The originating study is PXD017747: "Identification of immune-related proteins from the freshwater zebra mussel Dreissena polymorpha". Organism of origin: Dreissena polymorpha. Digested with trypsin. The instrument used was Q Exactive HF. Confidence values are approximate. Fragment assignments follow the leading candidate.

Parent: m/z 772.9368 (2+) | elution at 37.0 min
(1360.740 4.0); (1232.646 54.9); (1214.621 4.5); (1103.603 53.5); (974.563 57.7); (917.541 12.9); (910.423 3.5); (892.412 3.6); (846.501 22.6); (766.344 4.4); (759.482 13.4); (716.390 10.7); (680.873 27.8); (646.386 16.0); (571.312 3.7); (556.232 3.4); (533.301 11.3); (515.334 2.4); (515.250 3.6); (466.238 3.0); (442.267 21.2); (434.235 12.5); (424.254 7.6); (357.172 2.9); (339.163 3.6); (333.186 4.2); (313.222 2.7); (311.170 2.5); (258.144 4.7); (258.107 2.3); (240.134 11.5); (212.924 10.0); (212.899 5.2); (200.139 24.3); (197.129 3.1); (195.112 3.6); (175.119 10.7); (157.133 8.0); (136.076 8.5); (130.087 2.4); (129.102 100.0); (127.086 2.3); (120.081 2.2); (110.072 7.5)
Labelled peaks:
175.119	y1 +R
333.186	y3 +GT
434.235	y4 +T
533.301	y5 +V
646.386	y6 +I
846.501	y8 +SI
917.541	y9 +A
974.563	y10 +G
1103.603	y11 +E
1232.646	y12 +E
1360.740	y13 +K
680.873	y13++
716.390	y14++ +A
313.222	b3 +IAK
442.267	b4 +E
571.312	b5 +E
1214.621	y12-H2O
424.254	b4-H2O
157.133	a2
200.139	int AK
240.134	int KE-H2O
258.107	int EGA
258.144	int KE
Candidate: IAKEEGASIIVTGTR, 0.99
Monoisotopic mass: 1543.8570 Da | Error: +1.3 ppm | Cleavages seen: 12 of 14 | Source protein: UspA domain-containing protein (DPMN_004528, A0A9D4MRG4) | Protein's organism: Dreissena polymorpha | Precursor neutral mass: 1543.859 Da | Order taken from the database: S8-I9, G13-T14